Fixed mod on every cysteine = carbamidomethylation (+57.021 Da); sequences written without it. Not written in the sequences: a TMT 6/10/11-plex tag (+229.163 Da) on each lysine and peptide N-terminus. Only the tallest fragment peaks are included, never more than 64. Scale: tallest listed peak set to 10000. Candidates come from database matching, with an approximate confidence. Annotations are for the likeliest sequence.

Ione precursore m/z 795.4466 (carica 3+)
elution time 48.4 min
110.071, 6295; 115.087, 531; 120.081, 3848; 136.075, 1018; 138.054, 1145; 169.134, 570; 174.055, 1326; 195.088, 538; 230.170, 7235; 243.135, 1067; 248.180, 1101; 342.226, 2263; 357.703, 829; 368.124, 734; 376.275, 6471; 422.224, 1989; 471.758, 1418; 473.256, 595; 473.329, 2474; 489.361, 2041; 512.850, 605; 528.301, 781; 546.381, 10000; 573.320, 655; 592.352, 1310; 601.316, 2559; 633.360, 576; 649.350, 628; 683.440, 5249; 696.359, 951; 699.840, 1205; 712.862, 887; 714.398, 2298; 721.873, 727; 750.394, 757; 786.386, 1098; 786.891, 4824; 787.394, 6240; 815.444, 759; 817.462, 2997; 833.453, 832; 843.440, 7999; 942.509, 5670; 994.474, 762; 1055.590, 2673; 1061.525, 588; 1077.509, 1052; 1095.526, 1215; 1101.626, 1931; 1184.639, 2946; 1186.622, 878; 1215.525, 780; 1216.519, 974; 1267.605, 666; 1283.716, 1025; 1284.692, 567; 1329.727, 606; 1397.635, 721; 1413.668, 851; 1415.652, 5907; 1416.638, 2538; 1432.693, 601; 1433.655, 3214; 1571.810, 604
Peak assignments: y1 376.275; y2 489.361; y3 546.381; y4 683.440; y4(2+) 342.226; y7 1101.626; y9 1329.727; b2 473.256; b3 601.316; b4 714.398; b5 843.440; b6 942.509; b7 1055.590; b8 1184.639; b9 1283.716; a3 573.320; a5 815.444; int. HG 195.088; int. LE 243.135; imm(H) 110.071; cleaved tag 230.170
Possible peptides: {"ENQLEVLEVSW(diox)LHGLK": 0.85}
Error: +1.1 ppm
Explained intensity: 53%
Backbone bonds with an ion: 12 of 15
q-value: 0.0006
Protein: Leucine-rich alpha-2-glycoprotein (LRG1, P02750)
Residues: 149-164
Residues the ladder does not order: E1-N2, S10-L12

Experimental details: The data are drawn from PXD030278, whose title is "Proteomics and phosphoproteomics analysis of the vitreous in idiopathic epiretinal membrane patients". Source organism: Homo sapiens. Sample conditions: material: vitreous humor. enzyme=trypsin. Fragmentation by HCD; spectra measured on Orbitrap Exploris 480.